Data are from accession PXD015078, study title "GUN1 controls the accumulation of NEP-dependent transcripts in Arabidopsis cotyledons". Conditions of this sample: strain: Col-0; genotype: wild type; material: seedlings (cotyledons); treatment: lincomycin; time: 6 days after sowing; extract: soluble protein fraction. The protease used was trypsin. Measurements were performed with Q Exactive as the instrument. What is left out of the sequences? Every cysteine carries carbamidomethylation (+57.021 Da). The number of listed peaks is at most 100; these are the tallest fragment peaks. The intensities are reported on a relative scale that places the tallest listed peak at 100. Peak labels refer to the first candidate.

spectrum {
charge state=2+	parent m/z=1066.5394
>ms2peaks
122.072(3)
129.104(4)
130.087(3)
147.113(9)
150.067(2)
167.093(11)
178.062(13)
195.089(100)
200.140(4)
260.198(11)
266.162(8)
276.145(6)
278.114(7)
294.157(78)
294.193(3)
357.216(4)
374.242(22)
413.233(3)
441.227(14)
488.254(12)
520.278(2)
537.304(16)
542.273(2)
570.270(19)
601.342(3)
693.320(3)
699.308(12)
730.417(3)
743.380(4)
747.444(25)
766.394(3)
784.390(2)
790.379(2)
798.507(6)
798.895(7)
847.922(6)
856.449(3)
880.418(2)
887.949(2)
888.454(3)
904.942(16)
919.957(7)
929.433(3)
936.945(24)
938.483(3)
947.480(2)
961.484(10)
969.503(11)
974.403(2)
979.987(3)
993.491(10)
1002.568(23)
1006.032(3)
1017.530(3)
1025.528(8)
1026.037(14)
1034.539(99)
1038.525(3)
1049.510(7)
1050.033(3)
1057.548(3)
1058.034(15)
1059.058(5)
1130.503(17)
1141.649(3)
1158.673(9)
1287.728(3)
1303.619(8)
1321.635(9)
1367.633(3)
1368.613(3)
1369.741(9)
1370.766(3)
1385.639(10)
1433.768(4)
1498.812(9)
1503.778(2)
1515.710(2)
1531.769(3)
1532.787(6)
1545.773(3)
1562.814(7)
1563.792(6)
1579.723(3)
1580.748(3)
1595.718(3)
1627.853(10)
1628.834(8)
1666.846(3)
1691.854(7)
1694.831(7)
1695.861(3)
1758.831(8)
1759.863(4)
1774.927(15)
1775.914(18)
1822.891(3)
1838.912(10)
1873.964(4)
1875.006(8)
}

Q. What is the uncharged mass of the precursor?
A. M = (m/z − 1.00728) × 2 = 2131.064 Da.

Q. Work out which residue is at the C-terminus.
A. K (lysine).

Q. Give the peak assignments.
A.
| m/z | ion |
|---|---|
| 147.113 | y1 |
| 260.198 | y2 |
| 374.242 | y3 |
| 537.304 | y4 |
| 747.444 | y6 |
| 1002.568 | y9 |
| 1158.673 | y10 |
| 1433.768 | y12 |
| 1562.814 | y13 |
| 1691.854 | y14 |
| 1838.912 | y15 |
| 919.957 | y15^2 |
| 969.503 | y16^2 |
| 195.089 | b2 |
| 294.157 | b3 |
| 441.227 | b4 |
| 570.270 | b5 |
| 699.308 | b6 |
| 974.403 | b8 |
| 1130.503 | b9 |
| 1385.639 | b12 |
| 693.320 | b12^2 |
| 1758.831 | b15 |
| 936.945 | b16^2 |
| 993.491 | b17^2 |
| 129.104 | y1-H2O |
| 130.087 | y1-NH3 |
| 357.216 | y3-NH3 |
| 520.278 | y4-NH3 |
| 730.417 | y6-NH3 |
| 1141.649 | y10-NH3 |
| 1498.812 | y13-CH4SO |
| 1545.773 | y13-NH3 |
| 1627.853 | y14-CH4SO |
| 1774.927 | y15-CH4SO |
| 276.145 | b3-H2O |
| 1321.635 | b12-CH4SO |
| 1367.633 | b12-H2O |
| 1368.613 | b12-NH3 |
| 1531.769 | b14-CH4SO |
| 1694.831 | b15-CH4SO |
| 167.093 | a2 |
| 266.162 | a3 |
| 413.233 | a4 |
| 542.273 | a5 |
| 1034.539 | precursor-CH4SO^2 |
| 1057.548 | precursor-H2O^2 |
| 1058.034 | precursor-NH3^2 |
| 278.114 | int. YN |
| 488.254 | int. PLYN |
| 601.342 | int. PLYNI |

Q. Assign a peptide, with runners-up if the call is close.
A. GHVFEEM(ox)QRPGTPLYNIK, probability 0.99

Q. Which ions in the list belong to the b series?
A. b2, b3, b4, b5, b6, b8, b9, b12, b15, b16 and b17.

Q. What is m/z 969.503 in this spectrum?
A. The annotation at m/z 969.503 is y16^2, which stands for the last 16 residues (VFEEMQRPGTPLYNIK), charge 2+.

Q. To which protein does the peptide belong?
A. Elongation factor 2 (LOS1, Q9ASR1), residues 753 to 770 (other genes whose proteins hold it: 6).